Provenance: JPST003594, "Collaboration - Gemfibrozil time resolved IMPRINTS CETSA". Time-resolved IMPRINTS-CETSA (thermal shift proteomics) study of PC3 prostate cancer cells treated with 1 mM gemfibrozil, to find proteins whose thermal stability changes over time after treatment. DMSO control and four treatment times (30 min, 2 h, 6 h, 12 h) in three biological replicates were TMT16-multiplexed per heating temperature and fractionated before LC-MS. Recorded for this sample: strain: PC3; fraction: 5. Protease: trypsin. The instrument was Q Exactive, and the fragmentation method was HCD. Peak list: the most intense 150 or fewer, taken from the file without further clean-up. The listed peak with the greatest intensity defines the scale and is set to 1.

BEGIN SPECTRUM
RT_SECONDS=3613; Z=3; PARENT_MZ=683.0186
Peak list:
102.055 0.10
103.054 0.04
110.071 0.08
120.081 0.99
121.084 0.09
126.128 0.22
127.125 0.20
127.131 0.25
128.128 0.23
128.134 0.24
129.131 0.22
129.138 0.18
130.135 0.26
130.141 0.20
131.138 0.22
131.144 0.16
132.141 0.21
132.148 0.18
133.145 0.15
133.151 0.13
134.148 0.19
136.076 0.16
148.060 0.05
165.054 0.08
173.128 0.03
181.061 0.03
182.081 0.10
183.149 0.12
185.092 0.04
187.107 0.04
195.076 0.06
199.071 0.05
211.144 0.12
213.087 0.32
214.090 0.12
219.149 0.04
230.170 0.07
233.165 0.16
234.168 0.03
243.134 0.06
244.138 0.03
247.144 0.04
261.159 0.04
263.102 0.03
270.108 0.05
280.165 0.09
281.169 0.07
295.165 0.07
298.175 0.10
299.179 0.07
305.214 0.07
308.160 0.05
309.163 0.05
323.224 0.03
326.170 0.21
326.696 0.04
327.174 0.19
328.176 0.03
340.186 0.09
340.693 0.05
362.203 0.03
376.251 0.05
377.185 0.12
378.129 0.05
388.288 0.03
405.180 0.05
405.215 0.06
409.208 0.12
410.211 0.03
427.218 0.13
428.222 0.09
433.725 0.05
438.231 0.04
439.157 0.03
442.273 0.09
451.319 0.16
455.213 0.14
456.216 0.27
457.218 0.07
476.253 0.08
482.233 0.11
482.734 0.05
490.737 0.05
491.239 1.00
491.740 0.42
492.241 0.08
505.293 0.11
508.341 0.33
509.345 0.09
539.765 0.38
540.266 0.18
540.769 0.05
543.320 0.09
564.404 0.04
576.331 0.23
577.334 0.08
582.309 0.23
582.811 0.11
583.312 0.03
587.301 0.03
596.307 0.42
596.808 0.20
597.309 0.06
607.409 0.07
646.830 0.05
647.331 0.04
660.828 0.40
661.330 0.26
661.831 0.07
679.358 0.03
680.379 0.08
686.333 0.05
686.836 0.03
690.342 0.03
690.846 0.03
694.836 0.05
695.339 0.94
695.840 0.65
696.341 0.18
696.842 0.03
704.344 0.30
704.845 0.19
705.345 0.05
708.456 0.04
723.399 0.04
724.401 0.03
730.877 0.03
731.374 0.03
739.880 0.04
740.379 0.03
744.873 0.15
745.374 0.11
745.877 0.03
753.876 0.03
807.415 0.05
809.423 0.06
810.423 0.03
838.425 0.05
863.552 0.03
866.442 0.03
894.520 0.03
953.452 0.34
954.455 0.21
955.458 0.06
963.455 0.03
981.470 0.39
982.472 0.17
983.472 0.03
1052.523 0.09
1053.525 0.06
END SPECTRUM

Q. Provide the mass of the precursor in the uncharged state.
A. 2046.034 Da; that is (m/z − 1.00728) times 3.

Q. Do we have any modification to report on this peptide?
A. Yes, the peptide carries a TMTpro tag on the N-terminus.

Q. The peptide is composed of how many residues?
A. The peptide is 15 residues long.

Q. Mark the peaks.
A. 182.081 [y1] | 295.165 [y2] | 442.273 [b1] | 543.320 [b2] | 680.379 [b3] | 340.693 [b3(2+)] | 809.423 [b4] | 405.215 [b4(2+)] | 866.442 [b5] | 433.725 [b5(2+)] | 981.470 [b6] | 491.239 [b6(2+)] | 539.765 [b7(2+)] | 596.307 [b8(2+)] | 660.828 [b9(2+)] | 704.344 [b10(2+)] | 753.876 [b11(2+)] | 963.455 [b6-18] | 482.233 [b6-18(2+)] | 587.301 [b8-18(2+)] | 695.339 [b10-18(2+)] | 744.873 [b11-18(2+)] | 183.149 [PL-28 internal] | 185.092 [DP-28 internal] | 187.107 [SV internal] | 211.144 [PL internal] | 213.087 [DP internal] | 219.149 [VF-28 internal] | 233.165 [FI-28 internal] | 243.134 [LE internal] | 247.144 [VF internal] | 261.159 [FI internal] | 270.108 [GDP internal] | 326.170 [DPL internal] | 340.186 [PLE internal] | 427.218 [PLES internal] | 439.157 [HEGD internal] | 455.213 [DPLE internal] | 102.055 [Imm-E] | 110.071 [Imm-H] | 120.081 [Imm-F] | 136.076 [Imm-Y] | 305.214 [tag ion] | 126.128 [tag reporter] | 127.125 [tag reporter] | 127.131 [tag reporter] | 128.128 [tag reporter] | 128.134 [tag reporter] | 129.131 [tag reporter] | 129.138 [tag reporter] | 130.135 [tag reporter] | 130.141 [tag reporter] | 131.138 [tag reporter] | 131.144 [tag reporter] | 132.141 [tag reporter] | 132.148 [tag reporter] | 133.145 [tag reporter] | 133.151 [tag reporter] | 134.148 [tag reporter] | 121.084 [Imm-F+i] | 214.090 [DP internal+i] | 234.168 [FI-28 internal+i] | 482.734 [b6-18(2+)+i] | 491.740 [b6(2+)+i] | 492.241 [b6(2+)+2i] | 540.266 [b7(2+)+i] | 540.769 [b7(2+)+2i] | 596.808 [b8(2+)+i] | 597.309 [b8(2+)+2i] | 661.330 [b9(2+)+i] | 661.831 [b9(2+)+2i] | 695.840 [b10-18(2+)+i] | 696.341 [b10-18(2+)+2i] | 696.842 [b10-18(2+)+3i] | 704.845 [b10(2+)+i] | 705.345 [b10(2+)+2i] | 745.374 [b11-18(2+)+i] | 745.877 [b11-18(2+)+2i] | 810.423 [b4+i] | 982.472 [b6+i] | 983.472 [b6+2i]

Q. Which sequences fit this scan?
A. (tmtpro)-HTHEGDPLESVVFIY [99%]

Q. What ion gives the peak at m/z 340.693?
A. The signal at m/z 340.693 is annotated b3(2+): the first 3 residues (HTH), charge 2+.